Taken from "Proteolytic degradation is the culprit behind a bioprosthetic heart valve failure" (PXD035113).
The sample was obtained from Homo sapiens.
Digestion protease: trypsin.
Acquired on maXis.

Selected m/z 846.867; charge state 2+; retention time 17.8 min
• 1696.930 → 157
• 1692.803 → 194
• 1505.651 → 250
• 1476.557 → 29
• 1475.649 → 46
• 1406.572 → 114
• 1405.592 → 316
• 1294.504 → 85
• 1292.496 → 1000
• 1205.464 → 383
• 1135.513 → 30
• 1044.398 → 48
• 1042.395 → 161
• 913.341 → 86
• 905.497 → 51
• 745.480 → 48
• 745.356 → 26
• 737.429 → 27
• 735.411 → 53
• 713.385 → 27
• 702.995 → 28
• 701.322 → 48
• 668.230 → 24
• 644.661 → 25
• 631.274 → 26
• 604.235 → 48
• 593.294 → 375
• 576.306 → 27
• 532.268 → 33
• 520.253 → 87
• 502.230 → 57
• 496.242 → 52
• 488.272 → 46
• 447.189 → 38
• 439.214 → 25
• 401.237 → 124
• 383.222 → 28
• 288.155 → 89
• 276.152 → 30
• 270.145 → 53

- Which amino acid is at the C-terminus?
  Lysine, symbol K.

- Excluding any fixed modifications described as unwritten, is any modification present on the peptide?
  Yep: carbamidomethylation on C8 and carbamidomethylation on C9.

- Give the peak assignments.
  276.152	y2
439.214	y3
496.242	y4
593.294	y5
913.341	y7
1042.395	y8
1205.464	y9
1292.496	y10
1405.592	y11
288.155	b3
401.237	b4
488.272	b5
270.145	b3-H2O
383.222	b4-H2O
447.189	PGYE internal

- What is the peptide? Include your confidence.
  STVISYEC[Carbamidomethyl]C[Carbamidomethyl]PGYEK
Chance of being right: 99%
Close rivals: none

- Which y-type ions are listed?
  y2, y3, y4, y5, y7, y8, y9, y10 and y11.